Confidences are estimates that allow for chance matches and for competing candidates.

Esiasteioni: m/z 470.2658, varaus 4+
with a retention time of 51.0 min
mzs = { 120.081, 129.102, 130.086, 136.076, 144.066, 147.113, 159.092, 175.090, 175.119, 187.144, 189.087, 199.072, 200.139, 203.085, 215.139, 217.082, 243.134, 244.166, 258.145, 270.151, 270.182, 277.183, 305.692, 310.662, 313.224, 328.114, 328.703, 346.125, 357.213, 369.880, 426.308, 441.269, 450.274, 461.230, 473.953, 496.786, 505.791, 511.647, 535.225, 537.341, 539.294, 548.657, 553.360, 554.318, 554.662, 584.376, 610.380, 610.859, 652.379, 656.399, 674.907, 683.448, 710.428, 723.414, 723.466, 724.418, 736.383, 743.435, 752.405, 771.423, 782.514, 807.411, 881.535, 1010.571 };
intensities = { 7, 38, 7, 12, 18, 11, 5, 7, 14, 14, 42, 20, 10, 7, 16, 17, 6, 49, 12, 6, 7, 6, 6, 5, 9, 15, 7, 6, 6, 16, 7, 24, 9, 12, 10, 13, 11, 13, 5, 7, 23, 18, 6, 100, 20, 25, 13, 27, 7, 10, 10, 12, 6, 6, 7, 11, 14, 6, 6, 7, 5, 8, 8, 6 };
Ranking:
#1 DTELAKLPEGTLGHIKR 99%
PTMs: none; Chemical formula: C82H140N24O26; Intensity explained: 57%; Taxon: Homo sapiens; Precursor neutral mass: 1877.034 Da
Explained peaks:
  175.119 y1
  553.360 y4
  277.183 y4++
  610.380 y5
  305.692 y5++
  723.466 y6
  881.535 y8
  441.269 y8++
  1010.571 y9
  505.791 y9++
  554.318 y10++
  369.880 y10+++
  610.859 y11++
  674.907 y12++
  450.274 y12+++
  710.428 y13++
  473.953 y13+++
  511.647 y14+++
  554.662 y15+++
  217.082 b2
  346.125 b3
  771.423 b7
  200.139 y3-NH3++
  496.786 y9-H2O++
  199.072 b2-H2O
  328.114 b3-H2O
  189.087 a2
  743.435 a7
  187.144 int(TL-CO)
  215.139 int(TL)
  243.134 int(EL)
  313.224 int(LAK)
  426.308 int(LAKL)

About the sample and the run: The sample was sourced from Homo sapiens. The sample: clinical group: histologically normal; time: fetal; material: liver; extract: basic reversed-phase peptide fractionation; method: basic reversed-phase fractionation, LTQ Orbitrap Elite; fraction: 10. The peptides come from proteins digested with trypsin. Peptides were fragmented with HCD.